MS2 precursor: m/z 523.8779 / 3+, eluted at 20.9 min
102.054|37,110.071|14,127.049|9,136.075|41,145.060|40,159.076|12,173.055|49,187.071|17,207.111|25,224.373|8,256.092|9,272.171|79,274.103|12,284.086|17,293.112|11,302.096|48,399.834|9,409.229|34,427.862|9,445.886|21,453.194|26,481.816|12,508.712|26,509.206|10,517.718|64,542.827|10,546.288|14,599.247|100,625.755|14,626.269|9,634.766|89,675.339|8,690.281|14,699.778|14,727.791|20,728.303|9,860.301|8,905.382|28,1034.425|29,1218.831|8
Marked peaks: 102.054 -> immonium E; 110.071 -> immonium H; 136.075 -> immonium Y; 145.060 -> a2; 159.076 -> internal GE-CO; 173.055 -> b2; 187.071 -> internal GE; 272.171 -> y2; 274.103 -> a3; 284.086 -> b3-H2O; 293.112 -> internal YE; 302.096 -> b3; 409.229 -> y3; 453.194 -> y7^2; 508.712 -> y8-H2O^2; 509.206 -> y8-NH3^2; 517.718 -> y8^2; 546.288 -> y4; 599.247 -> y9^2; 625.755 -> y10-H2O^2; 634.766 -> y10^2; 690.281 -> y11-H2O^2; 727.791 -> y12^2; 905.382 -> y7; 1034.425 -> y8
Matches:
1) N(+0.98)GEAYEDDEHHPR	99%
Precursor mass error: -0.6 ppm; Backbone bonds with an ion: 9 of 12; From protein: DnaJ homolog subfamily A member 1 (DNAJA1, P31689); Residues: 377-389

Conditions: Organism: Homo sapiens. Fragmentation used: HCD.